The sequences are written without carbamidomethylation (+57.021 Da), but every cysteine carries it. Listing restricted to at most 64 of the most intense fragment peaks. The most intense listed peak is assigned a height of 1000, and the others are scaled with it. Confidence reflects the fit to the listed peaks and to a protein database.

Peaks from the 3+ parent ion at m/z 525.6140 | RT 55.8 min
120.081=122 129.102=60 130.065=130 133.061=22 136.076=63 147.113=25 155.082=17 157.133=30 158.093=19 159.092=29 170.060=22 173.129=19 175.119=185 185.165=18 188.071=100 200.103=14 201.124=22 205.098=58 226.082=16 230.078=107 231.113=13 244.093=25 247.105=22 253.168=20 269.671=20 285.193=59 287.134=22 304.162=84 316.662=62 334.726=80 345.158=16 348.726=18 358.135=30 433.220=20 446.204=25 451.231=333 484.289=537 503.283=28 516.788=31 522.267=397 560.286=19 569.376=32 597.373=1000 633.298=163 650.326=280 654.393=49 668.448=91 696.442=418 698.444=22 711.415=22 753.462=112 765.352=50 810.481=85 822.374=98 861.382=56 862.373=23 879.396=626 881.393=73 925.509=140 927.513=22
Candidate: LRVDLVGGDQAFER - 0.99
PTMs: none; Calculated mass: 1573.8213 Da; Cleavages seen: 10 of 13; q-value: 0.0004; Observed mass: 1573.820 Da
Interpreted peaks:
immonium F 120.081
y1-NH3 158.093
y1 175.119
int. QA 200.103
int. GGD 230.078
int. DQ 244.093
b2-NH3 253.168
y2-NH3 287.134
y2 304.162
y5-H2O++ 316.662
b6++ 348.726
int. GGDQ 358.135
y3-H2O 433.220
y3 451.231
b4 484.289
y4 522.267
a5 569.376
b5 597.373
y5-NH3 633.298
y5 650.326
a6 668.448
b6 696.442
b7 753.462
y6 765.352
b8 810.481
y7 822.374
y8-H2O 861.382
y8-NH3 862.373
y8 879.396
b9 925.509

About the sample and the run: The digest was prepared with trypsin. MS/MS on Q Exactive, fragmentation by HCD.